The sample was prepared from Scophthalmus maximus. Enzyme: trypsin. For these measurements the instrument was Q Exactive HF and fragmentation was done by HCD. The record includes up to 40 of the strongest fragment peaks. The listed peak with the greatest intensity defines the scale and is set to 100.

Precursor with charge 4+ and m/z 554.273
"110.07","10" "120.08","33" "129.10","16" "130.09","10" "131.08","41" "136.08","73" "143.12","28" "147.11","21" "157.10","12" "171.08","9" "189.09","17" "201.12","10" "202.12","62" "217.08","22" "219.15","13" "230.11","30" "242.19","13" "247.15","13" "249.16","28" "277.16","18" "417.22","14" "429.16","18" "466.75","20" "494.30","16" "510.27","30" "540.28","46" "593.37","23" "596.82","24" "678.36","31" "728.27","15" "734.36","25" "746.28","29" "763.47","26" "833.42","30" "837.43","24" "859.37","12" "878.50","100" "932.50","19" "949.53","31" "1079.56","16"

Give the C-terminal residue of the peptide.
Lysine [K].

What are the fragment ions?
147.11,y1 +K
510.27,y4 +PEH
734.36,y6 +SH
833.42,y7 +V
417.22,y7++
932.50,y8 +V
466.75,y8++
1079.56,y9 +F
540.28,y9++
596.82,y10++ +L
678.36,y11++ +Y
217.08,b2 +TD
746.28,b7
859.37,b8 +I
129.10,y1-H2O
130.09,y1-NH3
728.27,b7-H2O
189.09,a2
219.15,int FV-CO
247.15,int FV
249.16,int IY-CO
277.16,int IY
429.16,int DPTD
110.07,Imm-H
120.08,Imm-F
136.08,Imm-Y

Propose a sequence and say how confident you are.
TDPTDDTIYLFVVSHPEHK [very strong]

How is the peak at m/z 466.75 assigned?
m/z 466.75 is identified as y8++, representing the last 8 residues (VVSHPEHK), charge 2+.

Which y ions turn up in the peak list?
y1, y4, y6, y7, y8, y9, y10 and y11.

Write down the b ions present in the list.
b2, b7 and b8.